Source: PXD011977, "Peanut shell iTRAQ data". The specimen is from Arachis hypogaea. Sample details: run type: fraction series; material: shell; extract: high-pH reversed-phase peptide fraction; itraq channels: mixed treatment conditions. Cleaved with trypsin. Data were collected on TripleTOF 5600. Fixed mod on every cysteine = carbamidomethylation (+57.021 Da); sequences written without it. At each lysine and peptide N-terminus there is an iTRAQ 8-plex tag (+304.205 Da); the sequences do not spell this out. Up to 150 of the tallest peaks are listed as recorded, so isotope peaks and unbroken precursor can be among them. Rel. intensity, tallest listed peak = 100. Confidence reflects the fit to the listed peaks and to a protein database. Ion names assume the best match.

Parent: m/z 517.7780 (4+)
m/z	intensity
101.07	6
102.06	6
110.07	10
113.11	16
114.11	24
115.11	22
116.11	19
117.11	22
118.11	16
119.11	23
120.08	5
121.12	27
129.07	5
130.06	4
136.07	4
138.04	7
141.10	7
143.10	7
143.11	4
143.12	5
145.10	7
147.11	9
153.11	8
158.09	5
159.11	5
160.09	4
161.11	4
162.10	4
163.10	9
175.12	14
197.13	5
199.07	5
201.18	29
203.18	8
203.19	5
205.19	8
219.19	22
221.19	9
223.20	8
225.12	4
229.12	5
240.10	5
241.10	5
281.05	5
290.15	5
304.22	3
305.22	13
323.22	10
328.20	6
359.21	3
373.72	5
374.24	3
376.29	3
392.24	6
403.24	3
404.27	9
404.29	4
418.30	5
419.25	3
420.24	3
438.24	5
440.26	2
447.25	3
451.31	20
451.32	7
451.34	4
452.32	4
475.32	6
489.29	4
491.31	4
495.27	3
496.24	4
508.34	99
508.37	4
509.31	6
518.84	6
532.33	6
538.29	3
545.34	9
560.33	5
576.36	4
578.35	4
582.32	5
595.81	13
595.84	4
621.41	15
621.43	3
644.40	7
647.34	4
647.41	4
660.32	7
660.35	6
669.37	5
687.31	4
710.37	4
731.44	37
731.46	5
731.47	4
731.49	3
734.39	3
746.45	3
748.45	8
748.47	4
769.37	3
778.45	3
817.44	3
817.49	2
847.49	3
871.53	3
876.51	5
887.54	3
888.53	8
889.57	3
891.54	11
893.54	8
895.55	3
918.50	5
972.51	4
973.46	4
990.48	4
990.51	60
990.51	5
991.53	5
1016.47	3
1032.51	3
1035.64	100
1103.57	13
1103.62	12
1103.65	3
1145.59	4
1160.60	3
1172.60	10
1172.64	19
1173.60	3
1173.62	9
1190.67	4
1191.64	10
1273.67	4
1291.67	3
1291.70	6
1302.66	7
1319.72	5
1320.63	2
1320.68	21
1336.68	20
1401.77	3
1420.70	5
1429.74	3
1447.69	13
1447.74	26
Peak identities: 508.34 -> y(2), 121.12 -> reporter ion, 1447.74 -> b(10), 114.11 -> reporter ion, 119.11 -> reporter ion, 115.11 -> reporter ion, 117.11 -> reporter ion, 1172.64 -> b(8)-H2O, 116.11 -> reporter ion, 113.11 -> reporter ion, 118.11 -> reporter ion, 621.41 -> y(3), 595.81 -> b(8)^2, 1103.62 -> b(7), 1173.62 -> b(8)-NH3, 451.32 -> y(1), 1302.66 -> b(9)-NH3, 475.32 -> b(2), 102.06 -> imm(E), 660.35 -> b(9)^2, 101.07 -> imm(Q), 373.72 -> b(4)^2, 438.24 -> b(5)^2, 1420.70 -> y(10)-NH3, 990.51 -> b(6), 972.51 -> b(6)-H2O, 710.37 -> y(10)-H2O^2, 404.29 -> b(1), 731.47 -> y(4)-H2O, 491.31 -> y(2)-NH3, 1429.74 -> b(10)-H2O, 746.45 -> b(4), 376.29 -> a(1)
Putative peptide: VARDEDLSEQIGK
P(correct): 99%
PTMs: only the fixed ones; Molecular formula: C74[13C]14H150N24[15N]2O30; Precursor error: -28.6 ppm; Share of listed intensity explained: 34%; Cleavages seen: 11 of 12